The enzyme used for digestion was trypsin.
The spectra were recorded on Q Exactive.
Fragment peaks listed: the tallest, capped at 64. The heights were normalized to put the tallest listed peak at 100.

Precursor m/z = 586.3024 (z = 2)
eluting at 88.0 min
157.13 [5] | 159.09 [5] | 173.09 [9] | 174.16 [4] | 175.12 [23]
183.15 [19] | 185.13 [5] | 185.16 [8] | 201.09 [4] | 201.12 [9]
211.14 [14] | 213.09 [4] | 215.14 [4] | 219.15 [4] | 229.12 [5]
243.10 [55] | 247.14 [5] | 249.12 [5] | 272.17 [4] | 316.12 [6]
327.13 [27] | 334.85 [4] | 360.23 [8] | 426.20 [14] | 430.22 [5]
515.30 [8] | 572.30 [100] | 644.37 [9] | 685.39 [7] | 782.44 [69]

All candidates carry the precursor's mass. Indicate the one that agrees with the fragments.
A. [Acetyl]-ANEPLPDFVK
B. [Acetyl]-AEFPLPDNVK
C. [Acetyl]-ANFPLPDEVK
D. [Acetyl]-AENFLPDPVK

Answer: B

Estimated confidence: 0.99
Annotated peaks:
360.23  y3
572.30  y5
685.39  y6
782.44  y7
243.10  b2
183.15  internal PL-CO
211.14  internal PL
213.09  internal PD
327.13  internal PDN
426.20  internal PDNV